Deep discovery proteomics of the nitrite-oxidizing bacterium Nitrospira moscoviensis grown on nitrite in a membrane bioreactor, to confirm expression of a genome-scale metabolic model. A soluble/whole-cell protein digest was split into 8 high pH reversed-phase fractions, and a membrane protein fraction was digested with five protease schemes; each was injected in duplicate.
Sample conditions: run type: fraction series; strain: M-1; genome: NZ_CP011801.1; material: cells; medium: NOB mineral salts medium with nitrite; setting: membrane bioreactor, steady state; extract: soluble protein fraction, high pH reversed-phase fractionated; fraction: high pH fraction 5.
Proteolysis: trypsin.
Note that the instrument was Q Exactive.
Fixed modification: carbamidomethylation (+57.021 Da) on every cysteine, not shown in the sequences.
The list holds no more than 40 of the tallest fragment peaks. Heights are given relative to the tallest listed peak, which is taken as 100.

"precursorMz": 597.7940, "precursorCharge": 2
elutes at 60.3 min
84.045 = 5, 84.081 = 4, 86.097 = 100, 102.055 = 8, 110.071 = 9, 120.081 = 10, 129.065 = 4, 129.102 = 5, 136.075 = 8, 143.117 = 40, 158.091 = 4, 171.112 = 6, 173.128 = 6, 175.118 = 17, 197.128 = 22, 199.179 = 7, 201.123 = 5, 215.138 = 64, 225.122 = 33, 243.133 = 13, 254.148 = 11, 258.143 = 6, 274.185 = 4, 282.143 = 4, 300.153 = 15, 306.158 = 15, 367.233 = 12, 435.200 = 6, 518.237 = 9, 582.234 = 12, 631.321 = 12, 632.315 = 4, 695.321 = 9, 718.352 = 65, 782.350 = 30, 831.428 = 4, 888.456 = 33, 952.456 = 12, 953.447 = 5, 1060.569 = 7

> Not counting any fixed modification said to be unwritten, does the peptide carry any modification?
Yes. Modification(s): oxidation on M7.

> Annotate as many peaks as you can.
imm(L/I) at 86.097, y6-CH4SO at 718.352, a2 at 215.138, internal-LG-CO at 143.117, b2-H2O at 225.122, y8-CH4SO at 888.456, y6 at 782.350, y1 at 175.118, y2 at 306.158, b3 at 300.153, b2 at 243.133, y8 at 952.456, y4 at 582.234, y5-CH4SO at 631.321, y5 at 695.321, y4-CH4SO at 518.237, a1 at 102.055, y3 at 435.200, internal-IS-CO at 173.128, internal-LG at 171.112, internal-GIS at 258.143, imm(E-H2O) at 84.045, internal-IS at 201.123, y1-NH3 at 158.091, b3-H2O at 282.143

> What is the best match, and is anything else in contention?
ELGISLM(ox)EMR (near certain)

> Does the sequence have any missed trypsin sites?
None present.

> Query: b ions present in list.
b2 and b3.